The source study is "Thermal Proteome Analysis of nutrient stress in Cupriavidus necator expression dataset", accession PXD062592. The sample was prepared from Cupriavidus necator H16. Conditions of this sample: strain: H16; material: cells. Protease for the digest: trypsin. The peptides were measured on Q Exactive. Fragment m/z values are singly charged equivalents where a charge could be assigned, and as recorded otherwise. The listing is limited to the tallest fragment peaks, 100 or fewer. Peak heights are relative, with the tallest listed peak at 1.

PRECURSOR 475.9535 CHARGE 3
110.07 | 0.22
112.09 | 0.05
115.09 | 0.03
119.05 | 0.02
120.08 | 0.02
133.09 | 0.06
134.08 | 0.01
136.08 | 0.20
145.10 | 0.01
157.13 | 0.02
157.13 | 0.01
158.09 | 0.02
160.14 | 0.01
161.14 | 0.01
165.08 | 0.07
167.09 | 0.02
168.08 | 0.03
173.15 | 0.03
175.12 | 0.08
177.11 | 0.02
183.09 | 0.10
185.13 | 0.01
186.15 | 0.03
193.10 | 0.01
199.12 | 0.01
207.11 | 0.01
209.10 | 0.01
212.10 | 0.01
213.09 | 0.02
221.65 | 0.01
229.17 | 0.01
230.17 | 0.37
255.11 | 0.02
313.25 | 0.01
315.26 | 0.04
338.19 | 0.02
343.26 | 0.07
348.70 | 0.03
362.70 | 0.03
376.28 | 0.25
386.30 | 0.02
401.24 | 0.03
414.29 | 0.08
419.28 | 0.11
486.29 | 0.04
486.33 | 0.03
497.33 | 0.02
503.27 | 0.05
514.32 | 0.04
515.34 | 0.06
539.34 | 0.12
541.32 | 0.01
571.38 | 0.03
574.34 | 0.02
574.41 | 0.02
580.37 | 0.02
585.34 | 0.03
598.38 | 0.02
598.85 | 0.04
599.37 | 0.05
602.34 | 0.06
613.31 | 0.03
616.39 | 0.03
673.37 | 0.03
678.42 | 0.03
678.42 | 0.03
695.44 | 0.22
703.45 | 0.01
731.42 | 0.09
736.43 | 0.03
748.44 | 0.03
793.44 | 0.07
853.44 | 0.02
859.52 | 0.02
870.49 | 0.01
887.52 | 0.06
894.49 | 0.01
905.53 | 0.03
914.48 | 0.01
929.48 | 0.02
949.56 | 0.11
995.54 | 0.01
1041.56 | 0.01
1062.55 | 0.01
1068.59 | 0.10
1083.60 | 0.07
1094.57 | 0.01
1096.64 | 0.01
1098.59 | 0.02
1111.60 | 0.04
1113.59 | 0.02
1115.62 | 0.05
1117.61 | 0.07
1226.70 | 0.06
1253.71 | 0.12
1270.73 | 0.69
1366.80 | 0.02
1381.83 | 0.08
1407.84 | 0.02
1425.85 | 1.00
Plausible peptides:
#1 (+229.16)-LATTDRYK(+229.16) (0.55)
#2 (+229.16)-IATTDRYK(+229.16) (0.40)
Leucine and isoleucine cannot be told apart here.
Observed mass: 1424.839 Da
Peaks accounted for, assuming the first: 376.28 is y1 | 539.34 is y2 | 695.44 is y3 | 1083.60 is y7 | 343.26 is b1 | 414.29 is b2 | 515.34 is b3 | 616.39 is b4 | 731.42 is b5 | 887.52 is b6 | 678.42 is y3-NH3 | 894.49 is y5-NH3 | 995.54 is y6-NH3 | 497.33 is b3-H2O | 598.38 is b4-H2O | 870.49 is b6-NH3 | 315.26 is a1 | 386.30 is a2 | 859.52 is a6 | 1425.85 is precursor | 112.09 is R-NH3 immonium | 136.08 is Y immonium | 230.17 is tag ion